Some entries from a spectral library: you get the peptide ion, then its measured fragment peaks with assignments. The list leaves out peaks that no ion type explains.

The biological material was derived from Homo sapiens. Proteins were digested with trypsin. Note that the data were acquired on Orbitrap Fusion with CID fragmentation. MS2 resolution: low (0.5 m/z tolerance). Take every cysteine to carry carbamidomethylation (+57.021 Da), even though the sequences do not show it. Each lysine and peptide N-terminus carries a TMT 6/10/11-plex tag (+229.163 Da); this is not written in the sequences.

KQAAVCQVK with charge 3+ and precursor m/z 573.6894
358.53; 17 b2^2
376.30; 46 y1
393.94; 43 b3^2
429.37; 100 b4^2
475.40; 38 y2
478.99; 67 b5^2
586.44; 12 y3-NH3
603.45; 21 y3
604.34; 10 y3+i
623.22; 70 b7^2
672.41; 35 b8^2
763.48; 44 y4
764.47; 22 y4+i
862.57; 21 y5
863.56; 11 y5+i
933.65; 11 y6
Posterior probability: 99%

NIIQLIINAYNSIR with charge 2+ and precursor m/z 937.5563
344.25; 64 b1
457.33; 95 b2
570.46; 59 b3
698.49; 65 b4
811.56; 98 b5
837.49; 65 y7
924.60; 75 b6
928.80; 56 precursor-H2O^2
950.59; 67 y8
1037.78; 60 b7
1176.82; 65 y10
1304.82; 98 y11
1305.84; 100 y11+i
1417.94; 57 y12
Posterior probability: 99%

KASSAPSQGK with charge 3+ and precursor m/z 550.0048
373.51; 24 y5^2 or b3^2
416.96; 33 b4^2
433.34; 23 y2
434.32; 5 y2+i
452.47; 64 y7^2 or b5^2
500.93; 7 b6^2
561.34; 10 y3
608.52; 15 b8^2
648.40; 15 y4
745.68; 100 b3 or y5
816.58; 5 y6
832.56; 6 b4
903.58; 21 y7 or b5
Posterior probability: 99%

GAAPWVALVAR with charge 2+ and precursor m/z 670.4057
330.21; 21 a2
358.23; 46 b2
429.38; 53 b3
712.48; 49 b5
713.50; 29 b5+i
811.58; 33 b6
882.57; 53 b7
883.54; 24 b7+i
911.62; 100 y8
912.62; 49 y8+i
982.64; 37 y9
995.62; 30 b8
1094.69; 22 b9
1165.72; 21 b10
Posterior probability: 99%

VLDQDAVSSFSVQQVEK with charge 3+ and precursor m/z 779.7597
376.30; 14 y1
505.30; 45 y2
506.33; 14 y2+i
564.02; 4 b9-H2O^2
604.39; 17 y3
605.31; 7 y3+i
637.55; 17 b10-H2O^2
680.92; 15 b11-H2O^2
690.12; 8 b11^2
714.48; 5 y4-H2O
730.66; 33 b12-H2O^2
732.46; 13 y4
733.43; 5 y4+i
860.56; 18 y5
861.56; 6 y5+i
867.69; 23 b14^2
871.43; 4 b6
917.27; 100 b15^2
970.56; 15 b7
971.60; 9 b7+i
981.48; 7 b16^2
1046.64; 8 y7
1291.67; 4 b10
1477.82; 7 b12
1478.78; 5 b12+i
Posterior probability: 99%

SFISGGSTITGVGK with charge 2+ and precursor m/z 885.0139
433.35; 65 y2
464.27; 40 b2
577.37; 65 b3
589.43; 47 y4
664.42; 43 b4
690.53; 87 y5
721.44; 19 b5
803.53; 30 y6
865.52; 29 b7
876.01; 25 precursor-H2O^2
904.64; 22 y7
948.56; 28 b8-H2O
966.57; 39 b8
991.63; 19 y8
1048.69; 22 y9
1061.57; 36 b9-H2O
1079.62; 44 b9
1080.66; 19 b9+i
1105.72; 69 y10
1180.66; 27 b10
1192.70; 100 y11
1193.77; 40 y11+i
1237.71; 22 b11
1305.82; 41 y12
1336.82; 50 b12
Posterior probability: 99%